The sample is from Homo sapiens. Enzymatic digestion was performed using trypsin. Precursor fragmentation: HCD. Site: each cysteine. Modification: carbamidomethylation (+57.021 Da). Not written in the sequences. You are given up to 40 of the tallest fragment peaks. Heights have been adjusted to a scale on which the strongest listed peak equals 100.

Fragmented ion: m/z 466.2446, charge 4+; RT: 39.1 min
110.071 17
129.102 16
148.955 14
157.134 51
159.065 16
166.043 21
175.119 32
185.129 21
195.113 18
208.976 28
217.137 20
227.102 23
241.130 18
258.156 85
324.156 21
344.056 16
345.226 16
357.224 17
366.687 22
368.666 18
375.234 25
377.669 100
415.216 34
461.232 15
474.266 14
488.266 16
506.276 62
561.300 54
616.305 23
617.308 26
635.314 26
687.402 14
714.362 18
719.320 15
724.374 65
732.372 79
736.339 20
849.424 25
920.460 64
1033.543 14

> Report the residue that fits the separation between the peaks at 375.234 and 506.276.
The gap equals 131.042 and corresponds to methionine (M), which has a residue mass of 131.040.

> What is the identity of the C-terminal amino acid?
Arginine (R).

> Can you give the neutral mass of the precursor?
1860.949 Da, where the mass equals 4 times (m/z − 1.00728).

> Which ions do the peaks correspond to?
y1	175.119
y3	375.234
y4	506.276
y5	635.314
y6	732.372
y6++	366.687
y7++	415.216
b2	185.129
b8	849.424
b9	920.460
b10	1033.543
y2-H2O	258.156
y3-H2O	357.224
y4-H2O	488.266
y5-H2O	617.308
y6-H2O	714.362
a2	157.134
int PP	195.113
int PE	227.102
int PPE	324.156
imm H	110.071

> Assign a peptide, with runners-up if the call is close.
{"ALQNHVGEALPPEMVTR": "99%"}

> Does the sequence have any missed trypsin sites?
None present.

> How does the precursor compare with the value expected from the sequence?
Calc. m/z 466.2452, error -1.2 ppm.

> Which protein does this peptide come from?
MTOR-associated protein MEAK7 (MEAK7, Q6P9B6), residues 49 to 65.

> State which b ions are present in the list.
b2, b8, b9 and b10.